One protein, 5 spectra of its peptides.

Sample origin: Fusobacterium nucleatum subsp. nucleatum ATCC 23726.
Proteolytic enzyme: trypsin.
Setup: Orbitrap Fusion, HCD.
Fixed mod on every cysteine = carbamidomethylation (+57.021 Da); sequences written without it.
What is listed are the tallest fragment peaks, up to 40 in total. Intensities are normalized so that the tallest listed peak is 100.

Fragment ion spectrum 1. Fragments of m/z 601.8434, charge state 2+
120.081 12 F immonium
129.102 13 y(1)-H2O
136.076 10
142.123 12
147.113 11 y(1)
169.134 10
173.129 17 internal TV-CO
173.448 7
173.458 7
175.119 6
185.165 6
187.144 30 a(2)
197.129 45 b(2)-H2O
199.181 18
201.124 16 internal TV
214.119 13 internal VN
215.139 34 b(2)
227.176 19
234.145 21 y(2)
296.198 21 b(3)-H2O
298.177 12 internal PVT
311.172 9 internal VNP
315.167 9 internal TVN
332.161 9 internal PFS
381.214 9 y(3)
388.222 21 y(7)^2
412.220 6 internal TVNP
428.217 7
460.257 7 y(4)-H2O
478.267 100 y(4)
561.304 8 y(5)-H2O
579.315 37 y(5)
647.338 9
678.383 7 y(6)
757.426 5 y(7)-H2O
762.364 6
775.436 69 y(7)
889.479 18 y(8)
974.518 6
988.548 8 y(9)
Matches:
1. ITVNPVTPFSK: 99%

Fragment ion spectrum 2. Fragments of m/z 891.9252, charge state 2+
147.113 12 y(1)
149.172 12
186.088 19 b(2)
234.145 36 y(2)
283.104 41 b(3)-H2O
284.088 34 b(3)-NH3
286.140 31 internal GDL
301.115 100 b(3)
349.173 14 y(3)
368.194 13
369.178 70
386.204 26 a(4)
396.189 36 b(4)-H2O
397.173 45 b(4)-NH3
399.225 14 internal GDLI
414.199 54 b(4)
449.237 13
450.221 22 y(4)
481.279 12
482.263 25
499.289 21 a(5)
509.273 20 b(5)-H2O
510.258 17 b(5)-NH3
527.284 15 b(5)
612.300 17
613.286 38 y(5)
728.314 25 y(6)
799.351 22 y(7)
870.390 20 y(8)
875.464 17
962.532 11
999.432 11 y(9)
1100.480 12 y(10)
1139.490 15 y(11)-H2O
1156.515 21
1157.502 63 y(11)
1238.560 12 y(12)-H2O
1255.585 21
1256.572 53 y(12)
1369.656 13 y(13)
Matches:
1. QGDLIVGTEAADYTN[Deamidated]SK: 99%

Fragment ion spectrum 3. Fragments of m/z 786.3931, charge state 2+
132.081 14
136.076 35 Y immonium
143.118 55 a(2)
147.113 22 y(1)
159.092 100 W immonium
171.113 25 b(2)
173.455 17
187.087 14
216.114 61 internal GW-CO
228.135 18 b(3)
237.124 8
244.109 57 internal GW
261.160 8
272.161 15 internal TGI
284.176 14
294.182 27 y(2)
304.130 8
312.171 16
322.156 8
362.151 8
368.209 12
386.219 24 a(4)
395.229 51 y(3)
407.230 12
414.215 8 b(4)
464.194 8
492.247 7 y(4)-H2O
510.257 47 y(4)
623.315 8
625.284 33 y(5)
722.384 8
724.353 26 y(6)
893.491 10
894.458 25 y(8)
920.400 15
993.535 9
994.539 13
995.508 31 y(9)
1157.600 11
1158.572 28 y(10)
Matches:
1. GIGWYTGIVDN[Deamidated]TFK: 99%

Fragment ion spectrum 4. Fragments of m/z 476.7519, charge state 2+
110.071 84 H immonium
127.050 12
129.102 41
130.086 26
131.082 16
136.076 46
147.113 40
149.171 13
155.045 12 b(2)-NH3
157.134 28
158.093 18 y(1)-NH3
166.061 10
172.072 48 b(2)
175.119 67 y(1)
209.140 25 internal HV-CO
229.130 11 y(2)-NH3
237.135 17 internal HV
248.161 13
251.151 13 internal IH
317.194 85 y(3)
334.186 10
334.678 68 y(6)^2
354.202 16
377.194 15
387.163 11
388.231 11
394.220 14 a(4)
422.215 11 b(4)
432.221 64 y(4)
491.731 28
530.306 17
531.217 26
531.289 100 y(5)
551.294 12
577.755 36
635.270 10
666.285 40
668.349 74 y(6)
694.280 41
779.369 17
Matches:
1. GNIHVN[Deamidated]AAR: 99%

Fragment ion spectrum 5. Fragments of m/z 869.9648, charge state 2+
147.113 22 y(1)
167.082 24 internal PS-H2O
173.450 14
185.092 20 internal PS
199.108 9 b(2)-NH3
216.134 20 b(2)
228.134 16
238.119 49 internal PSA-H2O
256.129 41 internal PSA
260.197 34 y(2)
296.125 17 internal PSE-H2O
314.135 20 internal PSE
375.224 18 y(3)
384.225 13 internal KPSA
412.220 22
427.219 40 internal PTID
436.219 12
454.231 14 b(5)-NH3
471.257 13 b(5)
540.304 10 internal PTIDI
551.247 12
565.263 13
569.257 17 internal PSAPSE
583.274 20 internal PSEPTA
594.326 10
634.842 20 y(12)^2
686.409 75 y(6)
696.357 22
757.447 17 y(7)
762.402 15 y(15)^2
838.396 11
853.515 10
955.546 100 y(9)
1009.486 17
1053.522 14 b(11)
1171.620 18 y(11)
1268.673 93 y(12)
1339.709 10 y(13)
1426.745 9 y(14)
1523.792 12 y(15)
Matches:
1. SKPSAPSEPTAPTIDIK: 99%

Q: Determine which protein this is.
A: Autotransporter beta-domain protein (HMPREF0397_1283, D5RDJ8).